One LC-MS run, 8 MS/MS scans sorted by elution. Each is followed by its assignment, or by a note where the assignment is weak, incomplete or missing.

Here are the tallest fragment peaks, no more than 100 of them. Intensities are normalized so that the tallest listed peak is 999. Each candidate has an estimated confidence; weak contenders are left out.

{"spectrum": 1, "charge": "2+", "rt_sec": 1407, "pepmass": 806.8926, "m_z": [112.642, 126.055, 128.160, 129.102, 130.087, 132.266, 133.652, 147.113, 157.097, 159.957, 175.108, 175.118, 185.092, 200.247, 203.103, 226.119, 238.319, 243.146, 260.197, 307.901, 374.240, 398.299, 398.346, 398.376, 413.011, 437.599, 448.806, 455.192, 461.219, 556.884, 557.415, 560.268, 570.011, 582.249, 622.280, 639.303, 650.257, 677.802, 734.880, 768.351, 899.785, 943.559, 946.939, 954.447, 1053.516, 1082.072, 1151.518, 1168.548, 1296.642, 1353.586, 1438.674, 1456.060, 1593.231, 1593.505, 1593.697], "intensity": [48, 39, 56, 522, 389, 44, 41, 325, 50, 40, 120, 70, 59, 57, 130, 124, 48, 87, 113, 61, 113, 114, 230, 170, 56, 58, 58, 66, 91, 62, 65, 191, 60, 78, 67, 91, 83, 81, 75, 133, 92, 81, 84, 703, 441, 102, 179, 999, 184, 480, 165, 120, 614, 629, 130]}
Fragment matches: 129.102 y1-18, 130.087 y1-17, 147.113 y1, 175.108 a2, 185.092 b2-18, 203.103 b2, 243.146 int. NK, 260.197 y2, 374.240 y3, 560.268 b5, 622.280 y5-17, 639.303 y5, 768.351 y6, 954.447 y8, 1053.516 y9, 1151.518 y10-17, 1168.548 y10, 1296.642 y11, 1353.586 b12
Best hit: TTNKDVSVENENLK with a sodium ion in place of a proton (+21.982 Da); the site is not settled
Conf.: 0.90

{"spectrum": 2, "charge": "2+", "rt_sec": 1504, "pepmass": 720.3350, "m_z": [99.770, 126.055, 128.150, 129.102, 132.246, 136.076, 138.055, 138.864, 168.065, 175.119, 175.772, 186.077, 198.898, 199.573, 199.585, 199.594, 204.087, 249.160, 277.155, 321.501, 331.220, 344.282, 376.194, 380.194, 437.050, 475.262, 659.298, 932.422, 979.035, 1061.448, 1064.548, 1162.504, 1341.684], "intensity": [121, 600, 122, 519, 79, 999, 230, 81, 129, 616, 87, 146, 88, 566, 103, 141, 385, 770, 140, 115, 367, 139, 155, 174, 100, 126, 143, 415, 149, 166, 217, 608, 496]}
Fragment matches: 136.076 imm Y, 175.119 y1, 249.160 a2, 277.155 b2, 376.194 y3, 475.262 y4, 932.422 y8, 1162.504 y10
Best hit: YLTENNNDVNSR as its M+1 isotope
Conf.: 0.99
Monoisotopic mass: 1437.6484 Da; Backbone bonds with an ion: 5 of 11

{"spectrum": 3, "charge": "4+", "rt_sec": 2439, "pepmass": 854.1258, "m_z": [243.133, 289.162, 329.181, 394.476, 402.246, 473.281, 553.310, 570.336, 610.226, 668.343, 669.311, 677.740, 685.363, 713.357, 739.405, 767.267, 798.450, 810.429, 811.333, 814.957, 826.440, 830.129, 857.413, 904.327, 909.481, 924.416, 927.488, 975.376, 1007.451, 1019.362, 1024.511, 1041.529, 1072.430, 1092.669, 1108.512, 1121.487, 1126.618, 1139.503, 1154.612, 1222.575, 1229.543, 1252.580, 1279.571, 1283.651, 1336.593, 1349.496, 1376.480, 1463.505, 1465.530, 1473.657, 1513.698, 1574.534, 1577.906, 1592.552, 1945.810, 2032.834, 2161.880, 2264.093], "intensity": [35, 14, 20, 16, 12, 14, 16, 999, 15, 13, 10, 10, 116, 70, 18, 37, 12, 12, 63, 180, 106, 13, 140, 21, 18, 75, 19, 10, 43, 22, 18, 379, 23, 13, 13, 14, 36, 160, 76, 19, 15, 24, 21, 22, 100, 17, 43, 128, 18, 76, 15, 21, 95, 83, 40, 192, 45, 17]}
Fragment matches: 243.133 int. LE, 289.162 y2, 329.181 int. LTN, 402.246 y3, 473.281 y4, 553.310 y5-17, 570.336 y5, 668.343 y6-17, 685.363 y6, 713.357 b7-98, 811.333 b7, 826.440 b8-98, 857.413 y8, 924.416 b8, 927.488 b9-98, 1007.451 b9-18, 1041.529 b10-98, 1072.430 y24-18^2+, 1108.512 y11, 1121.487 b10-18, 1139.503 b10, 1154.612 b11-98, 1252.580 b11, 1279.571 y14, 1283.651 b12-98, 1336.593 y15, 1473.657 y16, 1945.810 y22, 2032.834 y23, 2161.880 y24
Best hit: S(ph)TGSRLELTNIESGGGADDHGGGGGGHGDDPALNR
Conf.: 0.45
Other contenders: STGS(ph)RLELTNIESGGGADDHGGGGGGHGDDPALNR - 0.40; ST(ph)GSRLELTNIESGGGADDHGGGGGGHGDDPALNR - 0.15
The fragments leave the site open.

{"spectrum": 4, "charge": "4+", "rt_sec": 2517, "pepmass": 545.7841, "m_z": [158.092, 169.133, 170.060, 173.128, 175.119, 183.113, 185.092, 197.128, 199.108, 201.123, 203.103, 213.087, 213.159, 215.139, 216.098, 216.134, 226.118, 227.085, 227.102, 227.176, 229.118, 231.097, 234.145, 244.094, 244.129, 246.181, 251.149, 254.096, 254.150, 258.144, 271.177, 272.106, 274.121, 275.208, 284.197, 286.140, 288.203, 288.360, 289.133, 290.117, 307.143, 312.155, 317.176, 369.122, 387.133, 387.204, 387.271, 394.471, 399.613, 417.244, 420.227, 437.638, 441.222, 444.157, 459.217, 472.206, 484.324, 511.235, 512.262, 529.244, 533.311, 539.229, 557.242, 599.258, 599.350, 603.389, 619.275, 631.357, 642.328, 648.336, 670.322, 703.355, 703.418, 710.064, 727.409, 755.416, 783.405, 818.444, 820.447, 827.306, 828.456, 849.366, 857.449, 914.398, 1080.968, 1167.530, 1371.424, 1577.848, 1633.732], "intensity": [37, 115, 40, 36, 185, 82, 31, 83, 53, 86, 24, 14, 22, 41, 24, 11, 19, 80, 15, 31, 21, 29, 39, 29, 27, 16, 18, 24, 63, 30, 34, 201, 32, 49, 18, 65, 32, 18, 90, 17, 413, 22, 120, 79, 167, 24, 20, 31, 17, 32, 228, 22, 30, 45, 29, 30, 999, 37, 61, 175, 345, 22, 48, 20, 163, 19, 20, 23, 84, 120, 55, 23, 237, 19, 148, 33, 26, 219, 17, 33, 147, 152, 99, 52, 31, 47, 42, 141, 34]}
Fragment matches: 158.092 y1-17, 175.119 y1, 254.150 int. PVG, 271.177 y2-17, 272.106 b2-17, 288.203 y2, 289.133 b2, 312.155 int. DPV, 387.271 y3, 484.324 y4, 599.350 y5, 727.409 y6, 828.456 y7, 914.398 b7, 1167.530 b10
Best hit: KC(cam)HLNTC(cam)PVGIATQDPVLR as its M+1 isotope
Conf.: 0.99
Monoisotopic mass: 2178.1038 Da; Backbone bonds with an ion: 10 of 18

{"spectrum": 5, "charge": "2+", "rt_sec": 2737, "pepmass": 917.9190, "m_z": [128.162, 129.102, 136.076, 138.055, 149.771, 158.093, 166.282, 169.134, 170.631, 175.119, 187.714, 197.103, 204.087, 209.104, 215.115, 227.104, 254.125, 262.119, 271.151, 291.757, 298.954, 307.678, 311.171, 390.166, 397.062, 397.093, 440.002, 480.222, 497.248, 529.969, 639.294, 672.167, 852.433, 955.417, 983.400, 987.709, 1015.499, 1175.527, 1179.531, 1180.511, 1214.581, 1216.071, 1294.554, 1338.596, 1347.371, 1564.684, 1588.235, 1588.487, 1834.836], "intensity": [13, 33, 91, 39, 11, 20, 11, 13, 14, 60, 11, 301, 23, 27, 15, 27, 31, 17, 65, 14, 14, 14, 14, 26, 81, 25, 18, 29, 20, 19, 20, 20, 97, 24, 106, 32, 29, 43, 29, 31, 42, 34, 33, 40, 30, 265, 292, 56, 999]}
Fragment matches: 136.076 imm Y, 158.093 y1-17, 175.119 y1, 215.115 y2-17, 254.125 b2-17, 271.151 b2, 311.171 int. PVN, 390.166 int. PEY, 480.222 b4-17, 497.248 b4, 639.294 y5-17, 852.433 y7, 983.400 b7, 1015.499 y8, 1175.527 y9, 1179.531 b9, 1338.596 y10, 1564.684 y12, 1834.836 prec
Best hit: (cam)-GRPEYC(cam)YPVNFYGR
Conf.: 0.70

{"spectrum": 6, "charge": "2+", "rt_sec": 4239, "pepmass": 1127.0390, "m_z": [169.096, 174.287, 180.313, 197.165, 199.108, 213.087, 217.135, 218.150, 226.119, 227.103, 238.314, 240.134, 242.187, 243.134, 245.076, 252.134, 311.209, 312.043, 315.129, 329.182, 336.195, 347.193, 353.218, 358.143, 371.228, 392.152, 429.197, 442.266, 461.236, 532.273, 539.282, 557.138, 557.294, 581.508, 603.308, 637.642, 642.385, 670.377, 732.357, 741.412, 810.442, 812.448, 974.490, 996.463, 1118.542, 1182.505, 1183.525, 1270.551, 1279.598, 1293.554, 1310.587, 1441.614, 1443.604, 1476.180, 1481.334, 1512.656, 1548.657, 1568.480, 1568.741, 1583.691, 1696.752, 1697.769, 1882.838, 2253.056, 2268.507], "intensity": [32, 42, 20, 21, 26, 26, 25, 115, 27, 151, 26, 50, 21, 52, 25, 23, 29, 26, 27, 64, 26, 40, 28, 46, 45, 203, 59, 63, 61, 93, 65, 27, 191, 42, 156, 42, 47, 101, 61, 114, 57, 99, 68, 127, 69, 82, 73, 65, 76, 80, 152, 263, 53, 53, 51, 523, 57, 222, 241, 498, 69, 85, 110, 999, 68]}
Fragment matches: 218.150 y2, 242.187 b2, 243.134 int. LE, 315.129 int. ANE, 329.182 y3-18, 347.193 y3, 353.218 b3-18, 371.228 b3, 429.197 int. LEAD, 442.266 b4, 461.236 y4, 532.273 y5, 539.282 b5-18, 557.294 b5, 603.308 y6, 642.385 a6, 670.377 b6, 732.357 y7, 741.412 b7, 812.448 b8, 974.490 y9, 1118.542 prec-17^2+, 1279.598 b12, 1293.554 y12-17, 1310.587 y12, 1441.614 y13, 1512.656 y14, 1583.691 y15, 1882.838 y18, 2253.056 prec
Best hit: KLEADLAAMQADLEEAANEAK and a sodium ion in place of a proton (+21.982 Da), position not fixed by the fragments
Conf.: 0.90

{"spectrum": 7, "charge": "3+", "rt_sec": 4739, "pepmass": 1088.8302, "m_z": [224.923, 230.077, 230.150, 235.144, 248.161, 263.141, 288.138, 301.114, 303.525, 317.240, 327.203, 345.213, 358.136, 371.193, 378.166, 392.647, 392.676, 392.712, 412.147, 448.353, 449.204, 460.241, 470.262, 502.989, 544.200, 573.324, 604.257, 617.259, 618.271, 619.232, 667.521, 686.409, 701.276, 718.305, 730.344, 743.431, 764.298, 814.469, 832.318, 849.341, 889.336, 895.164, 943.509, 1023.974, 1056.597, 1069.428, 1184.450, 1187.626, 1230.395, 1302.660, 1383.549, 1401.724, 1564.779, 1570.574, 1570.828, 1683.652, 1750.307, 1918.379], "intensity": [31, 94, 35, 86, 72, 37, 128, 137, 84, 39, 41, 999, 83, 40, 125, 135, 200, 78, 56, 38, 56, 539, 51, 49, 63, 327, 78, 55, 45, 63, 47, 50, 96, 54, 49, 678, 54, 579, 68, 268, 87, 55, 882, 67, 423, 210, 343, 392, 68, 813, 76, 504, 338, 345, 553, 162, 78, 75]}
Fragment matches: 230.077 int. ND, 230.150 y2-18, 235.144 int. YV-28, 248.161 y2, 263.141 int. YV, 288.138 b3, 301.114 int. NDA, 327.203 y3-18, 345.213 y3, 358.136 int. QND, 371.193 int. IEAG, 378.166 int. YVD, 449.204 int. DAYV, 460.241 y4, 573.324 y5, 604.257 b6, 686.409 y6, 701.276 b7-17, 718.305 b7, 743.431 y7, 814.469 y8, 832.318 b8-17, 849.341 b8, 889.336 b9-17, 943.509 y9, 1056.597 y10, 1069.428 b10, 1184.450 b11, 1383.549 b13, 1683.652 b16
Best hit: VMGMGQNMGYDAQNDAYVDM(ox)IEAGIIDPTK as its M+1 isotope
Conf.: 0.60
Other contenders: VMGMGQNM(ox)GYDAQNDAYVDMIEAGIIDPTK as its M+1 isotope - 0.30
The fragments leave the site open.

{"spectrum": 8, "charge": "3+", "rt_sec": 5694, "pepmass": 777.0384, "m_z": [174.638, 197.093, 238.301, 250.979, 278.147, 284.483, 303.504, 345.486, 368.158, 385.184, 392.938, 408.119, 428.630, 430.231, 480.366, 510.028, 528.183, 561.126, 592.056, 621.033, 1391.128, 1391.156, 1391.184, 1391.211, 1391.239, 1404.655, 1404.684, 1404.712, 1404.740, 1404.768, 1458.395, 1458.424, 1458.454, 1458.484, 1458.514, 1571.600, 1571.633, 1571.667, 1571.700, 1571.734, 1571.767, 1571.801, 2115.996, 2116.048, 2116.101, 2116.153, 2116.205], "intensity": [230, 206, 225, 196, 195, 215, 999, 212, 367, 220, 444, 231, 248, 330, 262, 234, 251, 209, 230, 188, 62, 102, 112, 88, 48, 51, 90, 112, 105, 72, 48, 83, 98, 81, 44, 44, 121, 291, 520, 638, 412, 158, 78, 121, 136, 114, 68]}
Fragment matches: 197.093 b2, 368.158 b4, 430.231 y4, 528.183 b5, 2115.996 y20-17
Best hit: VN(-nh3)GNC(cam)PADFSEGLLSILEGPEK
Conf.: 0.25
Other contenders: VNGN(-nh3)C(cam)PADFSEGLLSILEGPEK - 0.10
The fragments leave the site open.

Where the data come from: Origin (species): Schistosoma mansoni. Experimental condition: material: esophageal fragment; time: adult, 45 days after mouse infection. Peptides were produced with trypsin as the protease.